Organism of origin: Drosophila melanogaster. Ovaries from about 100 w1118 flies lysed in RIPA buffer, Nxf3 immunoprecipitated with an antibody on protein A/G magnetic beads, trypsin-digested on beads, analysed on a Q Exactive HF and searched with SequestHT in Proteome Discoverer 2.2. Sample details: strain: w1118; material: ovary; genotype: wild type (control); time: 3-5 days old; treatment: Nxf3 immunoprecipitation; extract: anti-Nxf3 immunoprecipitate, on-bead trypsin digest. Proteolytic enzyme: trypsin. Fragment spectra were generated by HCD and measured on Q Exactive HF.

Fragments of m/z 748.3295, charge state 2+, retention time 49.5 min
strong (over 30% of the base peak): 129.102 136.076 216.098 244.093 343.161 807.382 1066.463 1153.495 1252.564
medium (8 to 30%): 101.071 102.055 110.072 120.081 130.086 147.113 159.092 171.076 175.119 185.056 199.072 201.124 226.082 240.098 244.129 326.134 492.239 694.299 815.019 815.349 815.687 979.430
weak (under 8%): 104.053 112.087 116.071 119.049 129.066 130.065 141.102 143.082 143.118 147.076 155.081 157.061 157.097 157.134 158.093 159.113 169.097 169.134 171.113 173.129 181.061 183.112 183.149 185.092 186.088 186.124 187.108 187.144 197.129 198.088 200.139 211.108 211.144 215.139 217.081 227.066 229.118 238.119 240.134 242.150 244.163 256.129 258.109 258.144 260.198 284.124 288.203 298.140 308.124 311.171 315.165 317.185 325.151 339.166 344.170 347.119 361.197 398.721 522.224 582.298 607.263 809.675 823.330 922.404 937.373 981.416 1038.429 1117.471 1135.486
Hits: {"NEVSSGDLSDMWR": "confident, 99%"}
PTMs: none
Molecular formula: C61H94N18O24S
Monoisotopic mass: 1494.6409 Da
Mass error: +2.4 ppm
Matched intensity: 59%
Bond coverage: 11 of 12
From protein: Signal recognition particle subunit SRP72 (Srp72, Q5BHY9)
Residues: 433-445
Precursor neutral mass: 1494.644 Da
Residues the ladder does not order: N1-E2
Annotation:
102.055 → immonium E
104.053 → immonium M
112.087 → immonium R-NH3
158.093 → y1-NH3+
159.092 → immonium W
159.113 → int(VS-CO)
169.097 → int(VS-H2O)
173.129 → int(LS-CO)
175.119 → y1+
183.112 → int(LS-H2O)
187.108 → int(VS)
201.124 → int(LS)
211.108 → int(EV-H2O)
216.098 → a2+
226.082 → b2-H2O+
227.066 → b2-NH3+
229.118 → int(EV)
244.093 → b2+
315.165 → a3+
325.151 → b3-H2O+
326.134 → b3-NH3+
343.161 → b3+
344.170 → y2-NH3+
347.119 → int(SSGD)
361.197 → y2+
492.239 → y3+
607.263 → y4+
694.299 → y5+
807.382 → y6+
922.404 → y7+
979.430 → y8+
1066.463 → y9+
1135.486 → y10-H2O+
1153.495 → y10+
1252.564 → y11+